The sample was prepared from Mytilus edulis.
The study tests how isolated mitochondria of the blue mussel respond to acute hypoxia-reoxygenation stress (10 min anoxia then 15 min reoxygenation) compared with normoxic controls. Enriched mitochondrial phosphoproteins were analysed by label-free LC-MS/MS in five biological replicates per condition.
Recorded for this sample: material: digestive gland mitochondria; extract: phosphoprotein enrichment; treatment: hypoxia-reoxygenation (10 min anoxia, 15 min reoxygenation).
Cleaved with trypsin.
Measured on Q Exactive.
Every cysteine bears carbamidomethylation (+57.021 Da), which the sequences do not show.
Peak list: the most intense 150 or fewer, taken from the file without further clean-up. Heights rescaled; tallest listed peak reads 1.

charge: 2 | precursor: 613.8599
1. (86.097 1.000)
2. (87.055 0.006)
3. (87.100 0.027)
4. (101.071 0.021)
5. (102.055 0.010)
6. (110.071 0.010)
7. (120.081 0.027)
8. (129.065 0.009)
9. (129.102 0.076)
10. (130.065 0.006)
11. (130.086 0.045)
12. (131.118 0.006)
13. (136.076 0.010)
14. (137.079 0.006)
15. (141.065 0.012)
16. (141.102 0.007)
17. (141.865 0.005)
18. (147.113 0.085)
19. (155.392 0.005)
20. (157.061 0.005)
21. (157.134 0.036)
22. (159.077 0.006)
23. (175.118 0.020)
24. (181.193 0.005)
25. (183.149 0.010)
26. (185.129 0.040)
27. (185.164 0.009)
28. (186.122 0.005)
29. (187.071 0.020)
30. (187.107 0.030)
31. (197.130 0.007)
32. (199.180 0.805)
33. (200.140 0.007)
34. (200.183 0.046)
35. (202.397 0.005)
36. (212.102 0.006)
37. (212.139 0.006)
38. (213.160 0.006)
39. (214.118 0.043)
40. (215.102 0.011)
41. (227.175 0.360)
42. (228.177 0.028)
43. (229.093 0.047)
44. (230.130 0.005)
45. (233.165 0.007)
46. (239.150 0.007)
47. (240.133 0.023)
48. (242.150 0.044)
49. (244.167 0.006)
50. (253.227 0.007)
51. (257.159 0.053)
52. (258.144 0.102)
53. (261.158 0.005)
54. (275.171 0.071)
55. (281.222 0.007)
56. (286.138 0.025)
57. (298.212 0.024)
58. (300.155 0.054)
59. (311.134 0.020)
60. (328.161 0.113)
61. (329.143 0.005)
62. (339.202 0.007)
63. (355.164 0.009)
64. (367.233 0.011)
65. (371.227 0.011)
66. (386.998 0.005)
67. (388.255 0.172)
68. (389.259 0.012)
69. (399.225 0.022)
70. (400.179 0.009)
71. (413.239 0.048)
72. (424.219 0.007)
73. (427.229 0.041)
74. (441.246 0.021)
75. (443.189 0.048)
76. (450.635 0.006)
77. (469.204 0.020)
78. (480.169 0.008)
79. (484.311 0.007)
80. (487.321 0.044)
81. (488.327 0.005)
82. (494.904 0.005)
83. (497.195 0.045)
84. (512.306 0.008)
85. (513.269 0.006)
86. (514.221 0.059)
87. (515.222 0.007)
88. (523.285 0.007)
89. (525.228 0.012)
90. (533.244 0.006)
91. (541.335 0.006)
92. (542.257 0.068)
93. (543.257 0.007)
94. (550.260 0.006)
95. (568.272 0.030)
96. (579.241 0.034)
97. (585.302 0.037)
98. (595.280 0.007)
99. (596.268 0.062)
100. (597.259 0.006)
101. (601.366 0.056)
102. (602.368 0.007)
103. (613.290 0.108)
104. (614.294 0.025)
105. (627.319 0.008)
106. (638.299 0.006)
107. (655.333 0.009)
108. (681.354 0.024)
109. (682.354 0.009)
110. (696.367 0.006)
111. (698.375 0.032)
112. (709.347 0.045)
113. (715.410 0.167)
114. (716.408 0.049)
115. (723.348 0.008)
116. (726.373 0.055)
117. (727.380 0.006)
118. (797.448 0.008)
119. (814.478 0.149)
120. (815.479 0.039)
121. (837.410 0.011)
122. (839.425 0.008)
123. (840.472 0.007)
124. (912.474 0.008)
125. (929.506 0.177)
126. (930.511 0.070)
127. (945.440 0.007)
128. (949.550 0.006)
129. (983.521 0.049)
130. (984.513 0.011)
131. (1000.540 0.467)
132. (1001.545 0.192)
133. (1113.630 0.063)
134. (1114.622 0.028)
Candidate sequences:
1. LLADVNNVIQK, probability 0.99
Molecular formula: C54H95N15O17
Mass error: +1.8 ppm
Matched intensity: 82%
Measured neutral mass: 1225.705 Da
Order taken from the database: none
Annotated peaks:
86.097: L/I immonium
199.180: a2+
1000.540: y9+
227.175: b2+
1001.545: y9+ M+1
929.506: y8+
388.255: y3+
715.410: y6+
814.478: y7+
328.161: internal VNN
258.144: y2-NH3+
147.113: y1+
129.102: y1-H2O+
275.171: y2+
930.511: y8+ M+1
1113.630: y10+
601.366: y5+
300.155: internal LAD
257.159: y2-H2O+
983.521: y9-NH3+
716.408: y6+ M+1
443.189: internal DVNN
413.239: b4+
229.093: internal NN
200.183: a2+ M+1
130.086: y1-NH3+
487.321: y4+
242.150: internal IQ
214.118: internal VN
427.229: internal VNNV
185.129: internal LA
815.479: y7+ M+1
157.134: internal LA-CO
187.107: internal DV-CO
228.177: b2+ M+1
87.100: L/I immonium M+1
286.138: internal ADV
298.212: b3+
399.225: y7-NH3++
101.071: Q immonium
441.246: internal NNVI
187.071: internal AD
389.259: y3+ M+1
371.227: y3-NH3+
215.102: internal DV
400.179: internal ADVN
185.164: internal VI-CO
797.448: y7-NH3+
512.306: b5+
912.474: y8-NH3+
484.311: a5+
602.368: y5+ M+1
87.055: N immonium
213.160: internal VI
159.077: internal AD-CO
329.143: internal DVN
488.327: y4+ M+1
186.122: internal VN-CO